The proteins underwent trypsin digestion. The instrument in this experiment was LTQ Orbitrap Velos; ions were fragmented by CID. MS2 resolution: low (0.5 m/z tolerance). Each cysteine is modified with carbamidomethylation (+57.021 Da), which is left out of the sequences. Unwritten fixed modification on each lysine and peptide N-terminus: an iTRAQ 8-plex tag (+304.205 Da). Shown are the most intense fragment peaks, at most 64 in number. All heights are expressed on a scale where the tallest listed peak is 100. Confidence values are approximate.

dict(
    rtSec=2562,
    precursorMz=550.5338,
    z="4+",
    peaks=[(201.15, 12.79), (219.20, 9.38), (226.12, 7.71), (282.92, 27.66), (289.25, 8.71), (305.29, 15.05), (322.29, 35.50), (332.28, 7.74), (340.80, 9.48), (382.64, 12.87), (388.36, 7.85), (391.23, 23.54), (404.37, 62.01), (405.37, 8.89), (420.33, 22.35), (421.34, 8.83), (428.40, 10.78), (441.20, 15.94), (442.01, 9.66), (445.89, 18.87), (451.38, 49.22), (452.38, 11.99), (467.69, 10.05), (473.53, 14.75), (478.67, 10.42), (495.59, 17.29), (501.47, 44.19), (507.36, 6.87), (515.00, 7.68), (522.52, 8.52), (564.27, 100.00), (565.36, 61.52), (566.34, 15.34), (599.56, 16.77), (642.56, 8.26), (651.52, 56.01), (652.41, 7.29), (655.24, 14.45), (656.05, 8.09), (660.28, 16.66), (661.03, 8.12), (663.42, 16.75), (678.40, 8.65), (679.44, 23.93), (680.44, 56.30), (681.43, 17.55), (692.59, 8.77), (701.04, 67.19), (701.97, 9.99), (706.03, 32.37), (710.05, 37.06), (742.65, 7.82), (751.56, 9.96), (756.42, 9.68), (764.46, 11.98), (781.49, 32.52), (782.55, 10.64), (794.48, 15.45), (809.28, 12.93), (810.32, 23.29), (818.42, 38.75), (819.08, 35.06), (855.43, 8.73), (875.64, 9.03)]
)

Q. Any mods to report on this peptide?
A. No, none to report.

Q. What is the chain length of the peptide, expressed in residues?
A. Number of residues: 14.

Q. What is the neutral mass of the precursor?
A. The calculation (m/z − 1.00728) × 4 returns 2198.106 Da.

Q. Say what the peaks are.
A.
m/z 451.38: y1 +K
m/z 226.12: y1(2+)
m/z 565.36: y2 +N
m/z 680.44: y3 +D
m/z 340.80: y3(2+)
m/z 781.49: y4 +T
m/z 391.23: y4(2+)
m/z 706.03: y10(2+)
m/z 404.37: b1 +V
m/z 564.27: b2 +C
m/z 660.28: b9(2+)
m/z 710.05: b10(2+) +V
m/z 663.42: y3-17
m/z 764.46: y4-17
m/z 651.52: b9-18(2+)
m/z 701.04: b10-18(2+)
m/z 751.56: b11-18(2+)
m/z 405.37: b1 13C
m/z 452.38: y1 13C
m/z 566.34: y2 13C
m/z 681.43: y3 13C
m/z 782.55: y4 13C

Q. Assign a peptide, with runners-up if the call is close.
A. VCPQTDAENVTDNK 99%

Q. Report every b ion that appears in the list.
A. b1, b2, b9 and b10.